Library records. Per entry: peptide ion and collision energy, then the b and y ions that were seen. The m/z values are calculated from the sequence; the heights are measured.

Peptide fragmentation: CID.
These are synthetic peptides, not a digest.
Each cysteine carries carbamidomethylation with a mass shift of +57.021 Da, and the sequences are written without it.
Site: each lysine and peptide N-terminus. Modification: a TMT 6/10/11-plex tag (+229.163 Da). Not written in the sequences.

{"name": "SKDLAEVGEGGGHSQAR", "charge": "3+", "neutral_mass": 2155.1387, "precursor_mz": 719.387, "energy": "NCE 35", "msms": {"551.829": [100, "b6^2"],"395.247": [72, "b3^2"],"955.434": [59, "y10"],"694.395": [50, "b9^2"],"601.363": [39, "b7^2"],"769.370": [37, "y8"],"629.874": [28, "b8^2"],"1054.502": [26, "y11"],"712.349": [24, "y7"],"451.789": [23, "b4^2"],"487.308": [23, "b5^2"],"991.521": [21, "b16^2"],"1367.666": [21, "y14"],"956.002": [19, "b15^2"],"779.927": [15, "b12^2"],"655.327": [12, "y6"],"751.417": [11, "b11^2"],"898.413": [11, "y9"],"461.247": [10, "y4"],"478.221": [9, "y10^2"],"848.457": [9, "b13^2"],"1183.545": [9, "y12"],"1254.582": [9, "y13"],"789.487": [8, "b3"],"598.306": [7, "y5"],"973.608": [7, "b5"],"1102.651": [7, "b6"],"385.189": [6, "y8^2"],"684.337": [6, "y14^2"],"627.795": [5, "y13^2"],"527.755": [4, "y11^2"],"741.850": [4, "y15^2"],"902.571": [4, "b4"],"920.479": [4, "y16^2"],"337.734": [3, "b2^2"],"356.678": [3, "y7^2"],"374.215": [3, "y3"],"592.276": [3, "y12^2"],"674.460": [3, "b2"],"891.973": [3, "b14^2"],"1201.719": [3, "b7"],"231.127": [2, "y4^2"],"246.156": [2, "y2"],"317.202": [2, "b1"],"1387.783": [2, "b9"],"1482.693": [1, "y15"]}}

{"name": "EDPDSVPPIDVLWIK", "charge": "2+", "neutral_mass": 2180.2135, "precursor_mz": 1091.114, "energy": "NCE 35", "msms": {"1309.808": [100, "y9"],"474.240": [57, "b2"],"872.420": [46, "b6"],"686.319": [36, "b4"],"854.498": [30, "y13^2"],"1707.988": [29, "y13"],"1495.909": [24, "y11"],"887.592": [23, "y5"],"773.352": [22, "b5"],"675.439": [17, "y3"],"1294.636": [11, "b10"],"376.276": [9, "y1"],"489.360": [9, "y2"],"788.523": [8, "y4"],"1002.619": [6, "y6"],"1506.789": [6, "b12"],"359.213": [5, "b1"],"1212.755": [5, "y8"],"1805.952": [5, "b14"],"1408.877": [4, "y10"],"655.408": [3, "y9^2"],"1393.705": [3, "b11"],"1692.868": [3, "b13"],"969.473": [2, "b7"],"1179.609": [2, "b9"],"1823.015": [2, "y14"],"571.292": [1, "b3"],"1115.703": [1, "y7"]}}

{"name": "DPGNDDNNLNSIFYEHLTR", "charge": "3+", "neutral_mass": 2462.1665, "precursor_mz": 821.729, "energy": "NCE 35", "msms": {"965.484": [100, "y7"],"345.197": [35, "b1"],"526.310": [32, "y4"],"1279.643": [30, "y10"],"1059.996": [28, "y18^2"],"1071.454": [28, "b8"],"1165.600": [26, "y9"],"655.352": [25, "y5"],"1078.568": [22, "y8"],"843.368": [20, "b6"],"1184.538": [20, "b9"],"728.341": [19, "b5"],"957.411": [15, "b7"],"810.910": [14, "y13^2"],"613.314": [13, "b4"],"640.325": [11, "y10^2"],"1094.511": [11, "b17^2"],"583.304": [10, "y9^2"],"483.246": [9, "y7^2"],"499.271": [8, "b3"],"868.424": [8, "y14^2"],"1037.969": [8, "b16^2"],"1298.581": [8, "b10"],"389.251": [6, "y3"],"696.867": [6, "y11^2"],"1145.035": [6, "b18^2"],"539.788": [5, "y8^2"],"276.167": [4, "y2"],"753.889": [4, "y12^2"],"1498.697": [4, "b12"],"442.250": [3, "b2"],"1385.613": [3, "b11"],"1392.727": [3, "y11"],"263.658": [1, "y4^2"],"409.711": [1, "y6^2"],"925.937": [1, "y15^2"],"1011.469": [1, "y17^2"],"1645.766": [1, "b13"]}}

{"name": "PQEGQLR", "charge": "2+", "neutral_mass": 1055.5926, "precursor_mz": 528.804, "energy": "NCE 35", "msms": {"473.283": [100, "y4"],"584.324": [85, "b3"],"769.404": [85, "b5"],"882.488": [77, "b6"],"455.282": [42, "b2"],"175.119": [41, "y1"],"641.346": [18, "b4"],"602.326": [13, "y5"],"288.203": [8, "y2"],"416.262": [8, "y3"],"730.384": [8, "y6"],"327.223": [3, "b1"],"365.696": [3, "y6^2"],"237.145": [2, "y4^2"]}}

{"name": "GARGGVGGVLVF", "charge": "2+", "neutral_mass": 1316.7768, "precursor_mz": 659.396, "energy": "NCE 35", "msms": {"576.856": [100, "b11^2"],"527.322": [98, "b10^2"],"470.780": [18, "b9^2"],"1053.637": [13, "b10"],"940.553": [9, "b9"],"514.330": [4, "b3"],"421.246": [3, "b8^2"],"265.155": [2, "y2"],"571.351": [2, "b4"],"628.373": [1, "b5"],"727.441": [1, "b6"],"841.484": [1, "b8"],"1152.705": [1, "b11"]}}

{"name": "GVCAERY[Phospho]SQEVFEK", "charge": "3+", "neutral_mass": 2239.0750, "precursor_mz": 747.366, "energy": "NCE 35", "msms": {"652.387": [100, "y3"],"794.855": [79, "b11^2"],"932.911": [42, "b13^2"],"376.276": [39, "y1"],"868.389": [34, "b12^2"],"505.318": [33, "y2"],"680.800": [31, "b9^2"],"617.328": [23, "b4"],"880.498": [19, "y5"],"927.918": [15, "y12^2"],"546.291": [13, "b3"],"751.455": [12, "y4"],"847.903": [11, "y11^2"],"386.260": [10, "b2"],"451.739": [10, "b6^2"],"1338.618": [10, "y8"],"616.770": [9, "b8^2"],"977.453": [9, "y13^2"],"1008.556": [9, "y6"],"573.254": [8, "b7^2"],"287.192": [7, "b1"],"1095.588": [7, "y7"],"669.813": [5, "y8^2"],"812.385": [3, "y10^2"],"902.472": [3, "b6"],"1588.703": [3, "b11"],"548.298": [2, "y7^2"],"1232.533": [2, "b8"],"1360.592": [2, "b9"],"1489.634": [1, "b10"]}}

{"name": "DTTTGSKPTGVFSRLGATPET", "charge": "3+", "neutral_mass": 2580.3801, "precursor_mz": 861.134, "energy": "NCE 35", "msms": {"1118.620": [100, "b18^2"],"575.267": [72, "y6"],"1432.743": [64, "y14"],"702.890": [38, "b10^2"],"1068.578": [34, "y19^2"],"752.425": [32, "b11^2"],"939.020": [30, "y16^2"],"345.197": [26, "b1"],"825.959": [26, "b12^2"],"1018.055": [26, "y18^2"],"1078.553": [26, "y10"],"967.531": [23, "y17^2"],"1068.097": [19, "b17^2"],"792.394": [17, "b6"],"1234.643": [17, "y12"],"346.161": [15, "y3"],"674.380": [15, "b9^2"],"688.351": [13, "y7"],"895.504": [13, "y15^2"],"931.484": [13, "y9"],"705.362": [11, "b5"],"648.340": [9, "b4"],"869.475": [9, "b13^2"],"947.525": [9, "b14^2"],"1032.578": [9, "b16^2"],"1149.652": [9, "b7"],"716.875": [8, "y14^2"],"844.452": [8, "y8"],"1177.621": [8, "y11"],"446.245": [6, "b2"],"547.292": [6, "b3"],"623.856": [6, "b8^2"],"1004.067": [6, "b15^2"],"1231.668": [6, "b20^2"],"1335.690": [6, "y13"],"447.209": [4, "y4"],"539.780": [2, "y10^2"],"1246.704": [2, "b8"],"1503.842": [2, "b11"]}}

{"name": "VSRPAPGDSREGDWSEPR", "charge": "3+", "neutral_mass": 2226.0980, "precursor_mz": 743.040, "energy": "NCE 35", "msms": {"609.779": [100, "y10^2"],"978.474": [68, "b16^2"],"1009.563": [43, "b8"],"777.397": [39, "b13^2"],"674.326": [28, "y5"],"272.172": [22, "y2"],"505.285": [6, "b8^2"],"691.373": [5, "b11^2"],"719.884": [5, "b12^2"],"913.953": [4, "b15^2"],"626.852": [3, "b10^2"],"669.424": [3, "b4"],"572.372": [2, "b3"],"667.292": [2, "y11^2"],"695.803": [2, "y12^2"],"1027.000": [2, "b17^2"],"779.848": [1, "y14^2"],"789.353": [1, "y6"],"828.374": [1, "y15^2"],"837.514": [1, "b6"],"906.425": [1, "y16^2"],"975.417": [1, "y8"],"1218.550": [1, "y10"]}}